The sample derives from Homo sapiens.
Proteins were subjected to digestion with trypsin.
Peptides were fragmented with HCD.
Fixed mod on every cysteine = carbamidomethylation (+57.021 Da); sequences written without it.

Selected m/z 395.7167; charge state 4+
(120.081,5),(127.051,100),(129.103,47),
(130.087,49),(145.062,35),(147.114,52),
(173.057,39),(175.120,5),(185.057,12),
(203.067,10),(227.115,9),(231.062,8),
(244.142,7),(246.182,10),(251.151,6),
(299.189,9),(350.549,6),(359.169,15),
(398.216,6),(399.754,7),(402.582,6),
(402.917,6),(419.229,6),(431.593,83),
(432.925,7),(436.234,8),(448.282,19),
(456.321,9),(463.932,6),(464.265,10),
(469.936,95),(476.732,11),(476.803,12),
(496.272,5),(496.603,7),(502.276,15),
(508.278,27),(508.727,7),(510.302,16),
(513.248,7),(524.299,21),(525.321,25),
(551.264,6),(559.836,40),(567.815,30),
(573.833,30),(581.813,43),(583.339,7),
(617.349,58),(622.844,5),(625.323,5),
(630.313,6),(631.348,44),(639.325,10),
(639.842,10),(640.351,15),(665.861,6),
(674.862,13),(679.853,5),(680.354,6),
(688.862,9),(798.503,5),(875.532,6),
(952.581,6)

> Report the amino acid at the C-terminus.
K, lysine.

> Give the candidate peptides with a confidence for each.
GDDSRPGPWRPLVK, probability 0.99

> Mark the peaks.
129.103 y1-H2O, 130.087 y1-NH3, 145.062 a2, 147.114 y1, 173.057 b2, 246.182 y2, 299.189 y7(3+), 350.549 y9(3+), 359.169 int. DSR, 398.216 int. SRPG, 399.754 y6(2+), 402.582 y10(3+), 402.917 y10(3+) 13C, 431.593 y11(3+), 448.282 y7(2+), 456.321 y4, 469.936 y12(3+), 508.278 y13(3+), 525.321 y9(2+), 798.503 y6, 952.581 y8

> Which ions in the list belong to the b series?
b2.

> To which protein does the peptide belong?
Eukaryotic translation initiation factor 3 subunit A (EIF3A, Q14152), residues 1161 to 1174.